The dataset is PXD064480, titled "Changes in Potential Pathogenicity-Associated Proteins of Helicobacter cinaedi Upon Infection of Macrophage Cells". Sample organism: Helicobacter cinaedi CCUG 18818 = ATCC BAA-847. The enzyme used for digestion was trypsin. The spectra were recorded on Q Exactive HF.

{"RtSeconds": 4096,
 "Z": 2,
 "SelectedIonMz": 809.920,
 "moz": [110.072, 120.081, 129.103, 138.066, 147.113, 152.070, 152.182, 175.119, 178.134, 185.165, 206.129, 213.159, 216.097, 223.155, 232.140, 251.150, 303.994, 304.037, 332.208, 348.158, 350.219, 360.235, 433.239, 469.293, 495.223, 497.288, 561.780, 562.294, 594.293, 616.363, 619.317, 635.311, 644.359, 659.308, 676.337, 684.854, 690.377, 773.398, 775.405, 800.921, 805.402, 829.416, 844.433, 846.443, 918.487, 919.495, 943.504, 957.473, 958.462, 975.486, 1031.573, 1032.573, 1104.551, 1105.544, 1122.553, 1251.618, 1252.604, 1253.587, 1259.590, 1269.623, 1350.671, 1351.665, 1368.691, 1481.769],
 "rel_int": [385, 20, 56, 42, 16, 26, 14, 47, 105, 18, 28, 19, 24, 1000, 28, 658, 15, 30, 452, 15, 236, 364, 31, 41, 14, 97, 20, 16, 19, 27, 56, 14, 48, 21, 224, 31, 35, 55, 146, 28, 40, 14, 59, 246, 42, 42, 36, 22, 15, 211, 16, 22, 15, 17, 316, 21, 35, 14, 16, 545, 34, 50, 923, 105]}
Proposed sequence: HIVFFEAVGGSDKGR, probability 0.99
Formula: C73H111N21O21
Identified fragments: {"y1+": 175.119, "y2+": 232.140, "y3+": 360.235, "y5+": 562.294, "y6+": 619.317, "y7+": 676.337, "y8+": 775.405, "y9+": 846.443, "y10+": 975.486, "y11+": 1122.553, "y11++": 561.780, "y12+": 1269.623, "y12++": 635.311, "y13+": 1368.691, "y13++": 684.854, "y14+": 1481.769, "b2+": 251.150, "b3+": 350.219, "b4+": 497.288, "b5+": 644.359, "b6+": 773.398, "b7+": 844.433, "b8+": 943.504, "y7-NH3+": 659.308, "y9-NH3+": 829.416, "y10-H2O+": 957.473, "y10-NH3+": 958.462, "y11-H2O+": 1104.551, "y12-H2O+": 1251.618, "y12-NH3+": 1252.604, "y13-H2O+": 1350.671, "y13-NH3+": 1351.665, "b3-H2O+": 332.208, "a2+": 223.155, "a4+": 469.293, "a5+": 616.363, "prec-H2O++": 800.921, "IV-CO internal": 185.165, "IV internal": 213.159, "FEA internal": 348.158, "FFEA internal": 495.223, "imm H": 110.072, "imm F": 120.081}